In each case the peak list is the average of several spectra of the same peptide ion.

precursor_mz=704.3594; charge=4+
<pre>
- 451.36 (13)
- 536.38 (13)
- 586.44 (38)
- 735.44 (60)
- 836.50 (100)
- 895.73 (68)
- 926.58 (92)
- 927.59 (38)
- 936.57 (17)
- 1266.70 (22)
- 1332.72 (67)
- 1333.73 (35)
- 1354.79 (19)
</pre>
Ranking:
- YTVHLPTNVSEIKPGQDVTVTTDN(deam)GK	60%
Fragment annotation: 735.44 y7; 836.50 y8; 1332.72 y13; 895.73 y17^2+; 926.58 b8; 1354.79 b12; 1266.70 y24-H2O^2+; 586.44 a5; 927.59 b8 M+1; 1333.73 y13 M+1

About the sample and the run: The specimen is from Zea mays. Precursors were fragmented using HCD. Fragments were measured at unit resolution, so match them within 0.5 m/z.